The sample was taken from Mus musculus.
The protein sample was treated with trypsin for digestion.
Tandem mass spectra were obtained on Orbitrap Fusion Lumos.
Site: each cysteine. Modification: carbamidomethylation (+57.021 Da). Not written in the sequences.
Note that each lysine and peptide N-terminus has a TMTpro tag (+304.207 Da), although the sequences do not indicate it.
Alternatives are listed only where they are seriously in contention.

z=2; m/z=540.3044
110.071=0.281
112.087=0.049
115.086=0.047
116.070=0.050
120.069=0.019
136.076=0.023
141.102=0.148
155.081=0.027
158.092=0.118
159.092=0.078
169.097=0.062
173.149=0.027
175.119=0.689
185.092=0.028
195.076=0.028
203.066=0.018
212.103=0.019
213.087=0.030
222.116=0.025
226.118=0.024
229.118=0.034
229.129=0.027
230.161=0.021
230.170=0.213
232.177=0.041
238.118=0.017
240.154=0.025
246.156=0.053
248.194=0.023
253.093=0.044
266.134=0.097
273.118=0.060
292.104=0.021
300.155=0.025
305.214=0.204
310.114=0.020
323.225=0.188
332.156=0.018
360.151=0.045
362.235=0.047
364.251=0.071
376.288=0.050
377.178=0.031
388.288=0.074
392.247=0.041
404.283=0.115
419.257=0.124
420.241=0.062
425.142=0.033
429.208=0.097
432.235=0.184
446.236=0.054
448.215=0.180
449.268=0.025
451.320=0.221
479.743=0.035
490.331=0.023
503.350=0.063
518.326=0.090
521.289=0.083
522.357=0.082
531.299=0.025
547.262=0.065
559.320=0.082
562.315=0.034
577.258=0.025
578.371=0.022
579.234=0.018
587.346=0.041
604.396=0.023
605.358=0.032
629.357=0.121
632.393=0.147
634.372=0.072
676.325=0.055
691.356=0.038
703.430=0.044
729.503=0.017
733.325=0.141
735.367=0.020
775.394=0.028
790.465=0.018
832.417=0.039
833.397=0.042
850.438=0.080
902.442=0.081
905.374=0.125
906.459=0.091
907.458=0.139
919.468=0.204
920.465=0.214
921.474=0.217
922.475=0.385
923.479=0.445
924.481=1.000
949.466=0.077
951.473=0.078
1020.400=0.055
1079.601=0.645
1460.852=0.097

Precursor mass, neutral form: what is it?
It comes to 1078.594 Da, via (m/z − 1.00728) × 2.

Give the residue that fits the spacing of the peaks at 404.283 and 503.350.
The residue mass of valine (V) is 99.068, which matches the gap of 99.067.

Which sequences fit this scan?
VVEASDR (99%)

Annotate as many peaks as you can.
175.12 [y1 +R] | 377.18 [y3 +SD] | 448.22 [y4 +A] | 577.26 [y5 +E] | 676.33 [y6 +V] | 404.28 [b1 +V] | 503.35 [b2 +V] | 632.39 [b3 +E] | 703.43 [b4 +A] | 790.47 [b5 +S] | 158.09 [y1-NH3] | 273.12 [y2-NH3] | 360.15 [y3-NH3] | 376.29 [a1] | 604.40 [a3] | 531.30 [precursor-H2O²⁺] | 1079.60 [precursor] | 112.09 [imm. R-NH3] | 305.21 [whole tag]

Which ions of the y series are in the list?
y1, y3, y4, y5 and y6.

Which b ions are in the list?
b1, b2, b3, b4 and b5.